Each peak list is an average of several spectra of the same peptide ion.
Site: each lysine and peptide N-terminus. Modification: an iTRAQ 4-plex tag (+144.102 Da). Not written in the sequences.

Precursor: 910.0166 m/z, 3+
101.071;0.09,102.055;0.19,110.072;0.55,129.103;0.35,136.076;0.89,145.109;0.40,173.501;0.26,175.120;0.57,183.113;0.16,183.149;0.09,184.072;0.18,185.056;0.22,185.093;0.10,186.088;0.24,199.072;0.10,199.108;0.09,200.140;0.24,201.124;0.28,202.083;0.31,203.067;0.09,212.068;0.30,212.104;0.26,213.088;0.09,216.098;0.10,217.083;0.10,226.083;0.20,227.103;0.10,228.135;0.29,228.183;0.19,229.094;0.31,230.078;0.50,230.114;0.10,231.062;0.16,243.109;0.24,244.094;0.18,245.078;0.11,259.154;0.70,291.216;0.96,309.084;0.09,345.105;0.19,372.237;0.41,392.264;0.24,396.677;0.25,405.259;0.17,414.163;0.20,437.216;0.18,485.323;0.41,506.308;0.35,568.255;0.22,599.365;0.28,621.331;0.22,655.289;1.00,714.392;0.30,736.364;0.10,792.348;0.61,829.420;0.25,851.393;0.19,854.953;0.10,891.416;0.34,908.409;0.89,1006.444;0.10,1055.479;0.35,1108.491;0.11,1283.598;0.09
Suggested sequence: NILNDDGS[Phospho]S[Phospho]DGNDTDVHSMFDR
Confidence: uncertain, 60%
Runners-up: NILNDDGS[Phospho]SDGNDT[Phospho]DVHSMFDR (outside chance, 20%); NILNDDGSS[Phospho]DGNDT[Phospho]DVHSMFDR (outside chance, 20%)
The doubt is over which residue is modified.
Marked peaks for the first candidate:
101.071;0.09 (none),102.055;0.19 (none),110.072;0.55 (imm H),129.103;0.35 (none),136.076;0.89 (none),145.109;0.40 (cleaved tag),173.501;0.26 (none),175.120;0.57 (y1),183.113;0.16 (none),183.149;0.09 (none),184.072;0.18 (none),185.056;0.22 (none),185.093;0.10 (none),186.088;0.24 (none),199.072;0.10 (none),199.108;0.09 (none),200.140;0.24 (none),201.124;0.28 (none),202.083;0.31 (none),203.067;0.09 (none),212.068;0.30 (none),212.104;0.26 (none),213.088;0.09 (none),216.098;0.10 (none),217.083;0.10 (none),226.083;0.20 (none),227.103;0.10 (none),228.135;0.29 (none),228.183;0.19 (none),229.094;0.31 (none),230.078;0.50 (none),230.114;0.10 (none),231.062;0.16 (none),243.109;0.24 (none),244.094;0.18 (none),245.078;0.11 (none),259.154;0.70 (b1),291.216;0.96 (none),309.084;0.09 (none),345.105;0.19 (int NDD),372.237;0.41 (b2),392.264;0.24 (none),396.677;0.25 (y6++),405.259;0.17 (none),414.163;0.20 (none),437.216;0.18 (y3),485.323;0.41 (b3),506.308;0.35 (none),568.255;0.22 (y4),599.365;0.28 (b4),621.331;0.22 (none),655.289;1.00 (y5),714.392;0.30 (b5),736.364;0.10 (none),792.348;0.61 (y6),829.420;0.25 (b6),851.393;0.19 (none),854.953;0.10 (none),891.416;0.34 (y7),908.409;0.89 (none),1006.444;0.10 (y8),1055.479;0.35 (none),1108.491;0.11 (none),1283.598;0.09 (none)

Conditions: The sample derives from Plasmodium falciparum. Fragmentation | HCD.